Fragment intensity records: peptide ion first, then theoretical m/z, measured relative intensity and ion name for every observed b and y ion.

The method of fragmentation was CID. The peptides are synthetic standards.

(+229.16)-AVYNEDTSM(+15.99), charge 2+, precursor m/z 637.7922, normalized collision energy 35
253.0853 / 42 <y2>, 301.2073 / 5 <b1>, 354.1329 / 18 <y3>, 400.2757 / 16 <b2>, 469.1599 / 16 <y4>, 563.3391 / 22 <b3>, 598.2025 / 31 <y5>, 677.3820 / 18 <b4>
712.2454 / 13 <y6>, 806.4246 / 33 <b5>, 875.3087 / 11 <y7>, 921.4515 / 40 <b6>, 1022.4992 / 100 <b7>, 1109.5312 / 89 <b8>

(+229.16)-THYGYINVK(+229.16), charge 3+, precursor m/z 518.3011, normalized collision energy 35
295.1972 / 1 <y3²⁺>, 316.1737 / 3 <b3²⁺>, 344.6844 / 11 <b4²⁺>, 351.7392 / 3 <y4²⁺>, 376.2757 / 47 <y1>, 426.2161 / 68 <b5²⁺>, 433.2709 / 3 <y5²⁺>, 468.2768 / 38 <b2>
475.3441 / 25 <y2>, 482.7581 / 66 <b6²⁺>, 539.7796 / 36 <b7²⁺>, 543.3133 / 6 <y7²⁺>, 589.3871 / 100 <y3>, 631.3401 / 2 <b3>, 688.3616 / 4 <b4>, 702.4711 / 8 <y4>
851.4249 / 7 <b5>, 865.5345 / 1 <y5>, 964.5090 / 2 <b6>

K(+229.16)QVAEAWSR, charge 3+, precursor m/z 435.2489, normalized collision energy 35
175.1190 / 12 <y1>, 243.6655 / 14 <b2²⁺>, 260.1373 / 2 <y4²⁺>, 262.1510 / 13 <y2>, 293.1997 / 63 <b3²⁺>, 324.6586 / 20 <y5²⁺>, 328.7183 / 100 <b4²⁺>, 360.1772 / 42 <y6²⁺>
393.2396 / 56 <b5²⁺>, 409.7114 / 24 <y7²⁺>, 428.7581 / 5 <b6²⁺>, 448.2303 / 45 <y3>, 473.7407 / 6 <y8²⁺>, 486.3238 / 68 <b2>, 519.2674 / 39 <y4>, 521.7978 / 18 <b7²⁺>
565.3138 / 16 <b8²⁺>, 585.3922 / 32 <b3>, 648.3100 / 75 <y5>, 656.4293 / 7 <b4>, 719.3471 / 42 <y6>, 818.4155 / 11 <y7>

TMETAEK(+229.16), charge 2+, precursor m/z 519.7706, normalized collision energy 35
233.0954 / 20 <b2>, 339.2052 / 3 <y4²⁺>, 362.1380 / 31 <b3>, 376.2757 / 55 <y1>, 403.7265 / 24 <y5²⁺>, 463.1857 / 34 <b4>, 469.2467 / 11 <y6²⁺>, 505.3183 / 100 <y2>
534.2228 / 24 <b5>, 576.3555 / 31 <y3>, 663.2654 / 17 <b6>, 677.4031 / 55 <y4>, 806.4457 / 32 <y5>, 937.4862 / 2 <y6>

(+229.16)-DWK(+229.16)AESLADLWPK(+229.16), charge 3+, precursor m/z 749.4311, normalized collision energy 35
237.1679 / 1 <y2²⁺>, 330.2076 / 2 <y3²⁺>, 345.1971 / 4 <b1>, 376.2757 / 16 <y1>, 473.3285 / 100 <y2>, 479.7816 / 7 <y6²⁺>, 531.2765 / 3 <b2>, 544.8107 / 15 <b5²⁺>
579.8397 / 4 <y8²⁺>, 588.3267 / 14 <b6²⁺>, 644.8687 / 17 <b7²⁺>, 659.4078 / 31 <y3>, 680.3873 / 28 <b8²⁺>, 737.9008 / 97 <b9²⁺>, 772.4919 / 21 <y4>, 794.4427 / 68 <b10²⁺>
887.5188 / 78 <y5>, 888.5344 / 15 <b3>, 936.0088 / 3 <b12²⁺>, 951.5481 / 13 <y12²⁺>, 958.5559 / 8 <y6>, 959.5715 / 4 <b4>, 1071.6400 / 2 <y7>, 1158.6720 / 2 <y8>
1288.7301 / 2 <b7>, 1359.7672 / 1 <b8>, 1474.7942 / 2 <b9>

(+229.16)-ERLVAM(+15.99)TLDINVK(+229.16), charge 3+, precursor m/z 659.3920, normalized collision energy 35
359.2128 / 1 <b1>, 376.2757 / 11 <y1>, 473.2731 / 2 <b6²⁺>, 475.3441 / 6 <y2>, 515.3139 / 2 <b2>, 523.7969 / 2 <b7²⁺>, 580.3390 / 4 <b8²⁺>, 589.3871 / 9 <y3>
625.3548 / 1 <y9²⁺>, 628.3979 / 4 <b3>, 637.8524 / 100 <b9²⁺>, 694.3945 / 3 <b10²⁺>, 702.4711 / 8 <y4>, 727.4664 / 3 <b4>, 751.4160 / 7 <b11²⁺>, 800.9501 / 3 <b12²⁺>
809.4816 / 1 <y12²⁺>, 817.4981 / 5 <y5>, 1159.6707 / 3 <b8>

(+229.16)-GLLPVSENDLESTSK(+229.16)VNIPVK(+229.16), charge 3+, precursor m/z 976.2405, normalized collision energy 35
287.1917 / 4 <b1>, 343.2441 / 4 <y4²⁺>, 376.2757 / 28 <y1>, 400.2757 / 25 <b2>, 475.3441 / 3 <y2>, 513.3598 / 40 <b3>, 572.3969 / 79 <y3>, 610.4125 / 3 <b4>
628.4288 / 3 <y7²⁺>, 671.9448 / 10 <y8²⁺>, 685.4810 / 17 <y4>, 709.4810 / 9 <b5>, 722.4686 / 3 <y9²⁺>, 765.9846 / 23 <y10²⁺>, 796.5130 / 8 <b6>, 799.5239 / 21 <y5>
830.5059 / 8 <y11²⁺>, 887.0479 / 54 <y12²⁺>, 898.5923 / 16 <y6>, 925.5556 / 13 <b7>, 944.5614 / 38 <y13²⁺>, 1001.5829 / 6 <y14²⁺>, 1015.0645 / 18 <b15²⁺>, 1039.5985 / 5 <b8>
1064.5988 / 27 <b16²⁺>, 1066.1041 / 5 <y15²⁺>, 1109.6202 / 7 <y16²⁺>, 1121.6202 / 39 <b17²⁺>, 1154.6255 / 24 <b9>, 1159.1544 / 3 <y17²⁺>, 1178.1622 / 81 <b18²⁺>, 1207.6808 / 100 <y18²⁺>
1226.6886 / 3 <b19²⁺>, 1255.8502 / 6 <y7>, 1264.2228 / 19 <y19²⁺>, 1267.7096 / 7 <b10>, 1276.2228 / 24 <b20²⁺>, 1320.7649 / 4 <y20²⁺>, 1342.8822 / 3 <y8>, 1396.7521 / 10 <b11>
1443.9299 / 2 <y9>, 1483.7842 / 2 <b12>, 1530.9619 / 2 <y10>, 1584.8318 / 3 <b13>, 1660.0045 / 2 <y11>

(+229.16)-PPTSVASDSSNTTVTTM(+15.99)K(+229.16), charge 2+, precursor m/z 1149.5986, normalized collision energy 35
612.3555 / 8 <b4>, 711.4238 / 17 <b5>, 725.4065 / 8 <y4>, 782.4610 / 17 <b6>, 984.5200 / 100 <b8>, 1071.5520 / 8 <b9>, 1314.6772 / 42 <y10>, 1573.7906 / 17 <b14>
1587.7733 / 8 <y13>, 1674.8384 / 8 <b15>

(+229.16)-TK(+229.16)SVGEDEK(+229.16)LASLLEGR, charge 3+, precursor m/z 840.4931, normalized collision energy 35
331.2179 / 2 <b1>, 344.7415 / 2 <b2²⁺>, 361.1830 / 3 <y3>, 388.2575 / 1 <b3²⁺>, 437.7917 / 2 <b4²⁺>, 474.2671 / 4 <y4>, 530.8238 / 4 <b6²⁺>, 587.3511 / 9 <y5>
588.3373 / 23 <b7²⁺>, 608.3848 / 31 <y9²⁺>, 652.8585 / 2 <b8²⁺>, 672.9061 / 100 <y10²⁺>, 674.3832 / 62 <y6>, 688.4758 / 8 <b2>, 730.4196 / 27 <y11²⁺>, 745.4203 / 15 <y7>
775.5078 / 6 <b3>, 794.9408 / 2 <y12²⁺>, 823.4515 / 10 <y13²⁺>, 831.4875 / 17 <b9²⁺>, 858.5043 / 11 <y8>, 872.9858 / 3 <y14²⁺>, 874.5762 / 11 <b4>, 888.0295 / 10 <b10²⁺>
916.5018 / 8 <y15²⁺>, 923.5481 / 20 <b11²⁺>, 931.5977 / 3 <b5>, 967.0641 / 14 <b12²⁺>, 1023.6061 / 9 <b13²⁺>, 1060.6403 / 12 <b6>, 1080.1482 / 17 <b14²⁺>, 1095.1307 / 9 <y16²⁺>
1144.6694 / 99 <b15²⁺>, 1173.1802 / 45 <b16²⁺>, 1175.6672 / 69 <b7>, 1215.7622 / 3 <y9>, 1304.7098 / 10 <b8>, 1344.8048 / 9 <y10>, 1459.8318 / 2 <y11>, 1645.8959 / 2 <y13>
1831.9962 / 1 <y15>

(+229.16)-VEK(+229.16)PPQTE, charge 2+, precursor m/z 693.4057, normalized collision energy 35
249.1081 / 1 <y2>, 329.2386 / 13 <b1>, 456.7996 / 8 <b4²⁺>, 458.2812 / 24 <b2>, 474.2195 / 5 <y4>, 505.3260 / 3 <b5²⁺>, 529.2900 / 1 <y7²⁺>, 569.3552 / 100 <b6²⁺>
571.2722 / 91 <y5>, 619.8791 / 56 <b7²⁺>, 815.5391 / 70 <b3>, 912.5919 / 2 <b4>, 928.5301 / 25 <y6>, 1057.5728 / 20 <y7>, 1137.7032 / 2 <b6>

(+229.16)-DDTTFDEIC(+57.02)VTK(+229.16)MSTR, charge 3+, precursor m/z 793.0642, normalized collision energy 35
247.6232 / 5 <y4²⁺>, 276.1666 / 1 <y2>, 345.1971 / 13 <b1>, 363.1987 / 4 <y3>, 426.2522 / 5 <y5²⁺>, 460.2241 / 28 <b2>, 476.7760 / 4 <y6²⁺>, 494.2391 / 5 <y4>
526.3102 / 5 <y7²⁺>, 561.2718 / 6 <b3>, 606.3255 / 15 <y8²⁺>, 662.3195 / 37 <b4>, 727.3889 / 100 <y10²⁺>, 784.9023 / 6 <y11²⁺>, 809.3879 / 8 <b5>, 851.4970 / 10 <y5>
858.4365 / 14 <y12²⁺>, 908.9604 / 9 <y13²⁺>, 924.4148 / 65 <b6>, 942.4767 / 18 <b12²⁺>, 952.5447 / 28 <y6>, 959.4842 / 62 <y14²⁺>, 1007.9969 / 14 <b13²⁺>, 1016.9977 / 23 <y15²⁺>
1051.6132 / 18 <y7>, 1053.4574 / 27 <b7>, 1102.0367 / 40 <b15²⁺>, 1166.5415 / 9 <b8>, 1211.6438 / 15 <y8>, 1324.7278 / 3 <y9>, 1326.5721 / 3 <b9>, 1425.6405 / 3 <b10>